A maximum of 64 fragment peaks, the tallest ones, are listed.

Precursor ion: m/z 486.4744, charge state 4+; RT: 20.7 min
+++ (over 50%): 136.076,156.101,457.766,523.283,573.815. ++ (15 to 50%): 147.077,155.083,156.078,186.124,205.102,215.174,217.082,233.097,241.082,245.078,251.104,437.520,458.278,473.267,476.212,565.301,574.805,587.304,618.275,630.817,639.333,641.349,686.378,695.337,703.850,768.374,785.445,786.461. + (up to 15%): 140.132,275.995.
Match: YDEEEMTMQQAKRRQ (firm, 99%)
Modified residues: none
Formula: C78H127N25O29S2
Mass error: +0.6 ppm
Explained intensity: 59%
Bonds covered: 8 of 14
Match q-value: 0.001
From protein: Desmoglein-3 (DSG3, P32926)
Peak identities:
ion	m/z
y9^2+	573.815
imm. Y	136.076
y8^2+	523.283
y7^2+	457.766
y10^2+	639.333
int(DE-CO)	217.082
int(DE)	245.078
y1	147.077
y6	786.461
y11^2+	703.850
y9-NH3^2+	565.301
y11-NH3^2+	695.337
y10-NH3^2+	630.817
int(MT)	233.097
y12^2+	768.374
a2	251.104
int(MT-CO)	205.102

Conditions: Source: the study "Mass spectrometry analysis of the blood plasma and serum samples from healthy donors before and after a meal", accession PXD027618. The sample was taken from Homo sapiens. Healthy donors gave serum before a meal and 3, 5, 7 and 9 h after a meal to follow how microbiota-derived (non-human) peptides in the bloodstream change over time after food intake. Serum peptidomes were searched against a combined human and human-microbiota protein database. Protease treatment was omitted before the peptides were measured. MS used: Q Exactive HF.